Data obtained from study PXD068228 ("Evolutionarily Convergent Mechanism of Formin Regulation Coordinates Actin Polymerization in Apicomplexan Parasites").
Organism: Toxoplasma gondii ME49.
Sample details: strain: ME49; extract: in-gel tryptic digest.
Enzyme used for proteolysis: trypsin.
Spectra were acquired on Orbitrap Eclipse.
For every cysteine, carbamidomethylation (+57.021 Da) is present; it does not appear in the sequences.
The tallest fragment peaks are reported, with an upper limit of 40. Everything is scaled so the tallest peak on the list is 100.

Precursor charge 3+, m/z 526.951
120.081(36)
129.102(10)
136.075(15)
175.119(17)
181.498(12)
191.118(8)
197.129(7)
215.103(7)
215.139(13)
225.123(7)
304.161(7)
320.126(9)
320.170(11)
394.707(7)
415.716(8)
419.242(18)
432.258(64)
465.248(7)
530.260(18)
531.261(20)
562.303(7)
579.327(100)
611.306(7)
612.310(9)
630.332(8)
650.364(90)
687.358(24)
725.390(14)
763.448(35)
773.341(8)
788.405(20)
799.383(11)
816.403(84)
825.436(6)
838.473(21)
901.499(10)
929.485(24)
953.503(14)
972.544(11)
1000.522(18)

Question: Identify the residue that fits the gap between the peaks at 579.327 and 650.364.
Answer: Observed 71.037, residue mass 71.037, matched to alanine (A).

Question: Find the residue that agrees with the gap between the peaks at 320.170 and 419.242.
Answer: They sit 99.072 apart, and that matches valine (V) (residue mass 99.068).

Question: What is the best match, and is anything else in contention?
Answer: YRVPNGELAFGTVR, probability 99%

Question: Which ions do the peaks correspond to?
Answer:
m/z 579.327: y5
m/z 650.364: y6
m/z 816.403: b7
m/z 432.258: y4
m/z 120.081: immonium F
m/z 763.448: y7
m/z 929.485: b8
m/z 687.358: b6
m/z 788.405: a7
m/z 419.242: b3
m/z 1000.522: b9
m/z 175.119: y1
m/z 136.075: immonium Y
m/z 320.170: b2
m/z 630.332: b5
m/z 197.129: internal VP
m/z 465.248: b8++
m/z 562.303: y5-NH3

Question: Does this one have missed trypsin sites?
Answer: 1 missed: after R2.

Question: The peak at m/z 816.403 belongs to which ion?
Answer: You are looking at b7 at m/z 816.403, which corresponds to the first 7 residues (YRVPNGE), charge 1+.

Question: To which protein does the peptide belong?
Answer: PDI family protein (TGME49_225790, A0A125YFI4), residues 109 to 122.